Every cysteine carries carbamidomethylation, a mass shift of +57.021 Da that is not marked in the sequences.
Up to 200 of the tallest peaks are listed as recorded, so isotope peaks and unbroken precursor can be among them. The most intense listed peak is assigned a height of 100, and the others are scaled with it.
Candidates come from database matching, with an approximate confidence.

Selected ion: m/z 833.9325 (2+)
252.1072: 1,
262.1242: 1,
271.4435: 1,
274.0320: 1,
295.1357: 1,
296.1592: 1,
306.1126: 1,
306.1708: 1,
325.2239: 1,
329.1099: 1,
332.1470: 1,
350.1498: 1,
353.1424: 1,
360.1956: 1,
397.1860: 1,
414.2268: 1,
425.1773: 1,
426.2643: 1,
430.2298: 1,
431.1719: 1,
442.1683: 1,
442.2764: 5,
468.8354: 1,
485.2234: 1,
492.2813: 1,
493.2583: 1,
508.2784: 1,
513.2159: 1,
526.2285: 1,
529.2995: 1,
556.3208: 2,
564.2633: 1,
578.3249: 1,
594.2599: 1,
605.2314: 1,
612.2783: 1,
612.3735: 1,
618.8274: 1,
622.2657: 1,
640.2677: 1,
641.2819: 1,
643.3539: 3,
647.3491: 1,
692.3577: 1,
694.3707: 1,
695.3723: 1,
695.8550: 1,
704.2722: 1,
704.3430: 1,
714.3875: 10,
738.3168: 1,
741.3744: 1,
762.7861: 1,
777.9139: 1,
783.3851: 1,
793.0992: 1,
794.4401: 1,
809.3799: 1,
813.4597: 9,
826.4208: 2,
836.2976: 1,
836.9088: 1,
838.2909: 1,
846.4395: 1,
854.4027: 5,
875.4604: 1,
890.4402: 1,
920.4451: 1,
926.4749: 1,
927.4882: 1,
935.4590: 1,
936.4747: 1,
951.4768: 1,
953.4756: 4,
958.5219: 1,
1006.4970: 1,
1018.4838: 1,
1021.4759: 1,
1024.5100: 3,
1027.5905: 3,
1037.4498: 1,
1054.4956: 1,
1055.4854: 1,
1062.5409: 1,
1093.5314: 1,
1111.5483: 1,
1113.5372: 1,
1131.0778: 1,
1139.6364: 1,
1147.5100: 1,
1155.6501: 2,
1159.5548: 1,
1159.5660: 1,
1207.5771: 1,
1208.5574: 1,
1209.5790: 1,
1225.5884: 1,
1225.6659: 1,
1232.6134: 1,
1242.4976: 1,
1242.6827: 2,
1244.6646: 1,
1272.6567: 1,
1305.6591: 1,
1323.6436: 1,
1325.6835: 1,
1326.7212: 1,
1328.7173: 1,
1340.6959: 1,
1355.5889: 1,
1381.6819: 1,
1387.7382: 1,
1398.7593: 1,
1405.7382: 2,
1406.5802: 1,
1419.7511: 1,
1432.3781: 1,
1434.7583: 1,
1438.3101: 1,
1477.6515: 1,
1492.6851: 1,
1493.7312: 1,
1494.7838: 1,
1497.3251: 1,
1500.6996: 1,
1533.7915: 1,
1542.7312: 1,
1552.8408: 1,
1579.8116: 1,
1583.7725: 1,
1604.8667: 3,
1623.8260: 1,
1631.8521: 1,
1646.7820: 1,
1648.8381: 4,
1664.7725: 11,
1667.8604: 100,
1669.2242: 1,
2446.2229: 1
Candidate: GGFYSQK(hib)VASNPGLR [fairly high]
Elemental formula: C74H115N21O23; Calculated mass: 1665.8475 Da; Share of listed intensity explained: 28%; Cleavages seen: 9 of 14; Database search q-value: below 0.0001; Source protein: Cyclic GMP-AMP phosphodiesterase SMPDL3A (Smpdl3a, P70158); Location: 187-201; Order not shown by the fragments: G1-F3, P12-R15
Peak identities:
397.1860 → a4
425.1773 → b4
430.2298 → int. SQK(hib)
442.2764 → y4
526.2285 → int. FYSQ
529.2995 → int. SQK(hib)V
556.3208 → y5
578.3249 → y10^2
612.2783 → a6
622.2657 → b6-18
640.2677 → b6
643.3539 → y6
694.3707 → y12-18^2
714.3875 → y7
813.4597 → y8
854.4027 → b7
935.4590 → b8-18
953.4756 → b8
1006.4970 → b9-18
1024.5100 → b9
1027.5905 → y9
1093.5314 → b10-18
1111.5483 → b10
1155.6501 → y10
1207.5771 → b11-18
1208.5574 → b11-17
1225.5884 → b11
1225.6659 → y11-17
1242.6827 → y11
1387.7382 → y12-18
1405.7382 → y12

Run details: Origin (species): Mus musculus. Peptides were generated by digestion with trypsin. Spectra from timsTOF Pro. Processing: isotope clusters collapsed and converted to charge 1; other peaks left as measured.